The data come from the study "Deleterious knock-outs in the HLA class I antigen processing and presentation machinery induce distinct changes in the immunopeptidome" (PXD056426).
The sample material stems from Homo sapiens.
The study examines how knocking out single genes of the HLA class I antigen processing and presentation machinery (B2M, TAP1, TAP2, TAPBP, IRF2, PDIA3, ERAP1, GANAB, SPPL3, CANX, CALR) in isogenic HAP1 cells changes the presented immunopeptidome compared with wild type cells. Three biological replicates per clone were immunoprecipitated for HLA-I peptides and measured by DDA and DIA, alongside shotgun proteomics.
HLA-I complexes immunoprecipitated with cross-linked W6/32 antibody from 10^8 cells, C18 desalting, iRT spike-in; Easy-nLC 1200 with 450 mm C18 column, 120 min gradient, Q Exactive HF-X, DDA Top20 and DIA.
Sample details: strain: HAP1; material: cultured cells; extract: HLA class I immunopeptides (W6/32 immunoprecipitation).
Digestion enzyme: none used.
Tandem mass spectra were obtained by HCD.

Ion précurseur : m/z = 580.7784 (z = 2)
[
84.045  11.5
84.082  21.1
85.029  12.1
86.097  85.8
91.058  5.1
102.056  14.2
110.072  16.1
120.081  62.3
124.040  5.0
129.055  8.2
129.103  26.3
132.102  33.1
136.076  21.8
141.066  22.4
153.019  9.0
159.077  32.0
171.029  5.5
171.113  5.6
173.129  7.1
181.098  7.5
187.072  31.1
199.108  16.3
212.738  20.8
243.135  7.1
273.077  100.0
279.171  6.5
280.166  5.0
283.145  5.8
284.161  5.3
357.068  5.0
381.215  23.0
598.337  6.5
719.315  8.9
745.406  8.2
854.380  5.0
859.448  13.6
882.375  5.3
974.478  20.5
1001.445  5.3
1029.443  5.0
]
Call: GEDNFRYFL
ID confidence: very high
Close rivals: none
PTMs: none; Matched intensity: 53%; Bonds covered: 7 of 8; Taxon: Homo sapiens; Precursor neutral mass: 1159.542 Da
Marked peaks: 84.05 [immonium E-H2O]; 86.10 [immonium L/I]; 102.06 [immonium E]; 120.08 [immonium F]; 132.10 [y1]; 136.08 [immonium Y]; 159.08 [a2]; 187.07 [b2]; 279.17 [y2]; 598.34 [y4]; 719.32 [b6]; 745.41 [y5]; 854.38 [a7]; 859.45 [y6]; 882.38 [b7]; 974.48 [y7]; 1001.45 [a8]; 1029.44 [b8]